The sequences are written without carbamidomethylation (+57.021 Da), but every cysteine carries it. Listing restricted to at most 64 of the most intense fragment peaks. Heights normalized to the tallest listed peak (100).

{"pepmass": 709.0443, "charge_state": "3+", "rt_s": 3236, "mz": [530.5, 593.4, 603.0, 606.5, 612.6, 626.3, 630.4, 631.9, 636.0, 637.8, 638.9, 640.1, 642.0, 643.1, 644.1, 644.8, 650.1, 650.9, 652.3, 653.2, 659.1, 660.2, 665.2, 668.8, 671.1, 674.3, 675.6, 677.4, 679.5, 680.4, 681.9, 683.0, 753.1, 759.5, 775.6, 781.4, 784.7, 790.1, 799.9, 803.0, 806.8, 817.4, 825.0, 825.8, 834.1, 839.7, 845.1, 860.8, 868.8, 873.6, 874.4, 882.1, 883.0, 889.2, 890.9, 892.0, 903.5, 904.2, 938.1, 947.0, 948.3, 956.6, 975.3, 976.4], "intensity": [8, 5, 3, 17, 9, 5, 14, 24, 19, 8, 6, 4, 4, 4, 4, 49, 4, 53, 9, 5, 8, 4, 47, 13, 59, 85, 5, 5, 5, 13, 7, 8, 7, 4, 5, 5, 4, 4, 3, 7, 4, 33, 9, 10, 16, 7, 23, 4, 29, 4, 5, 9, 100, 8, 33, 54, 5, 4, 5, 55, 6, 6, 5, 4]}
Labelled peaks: 817.4 -> b16++; 674.3 -> b20+++
Leading candidate: DVGLKRTSTGSRVFGAMKGAS (confidence 0.90)
PTMs: none
Explained intensity: 12%
Cleavages seen: 2 of 20
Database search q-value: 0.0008
Observed mass: 2124.111 Da

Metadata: The sample under study is from Schizosaccharomyces pombe OY26. Sample conditions: strain: oy26; material: whole cell lysate; extract: in-gel digest with AspN. Peptides were produced with Asp-N as the protease. Instrument = LTQ Orbitrap Elite; fragmentation = CID. Expect fragment mass errors of up to 0.5 m/z.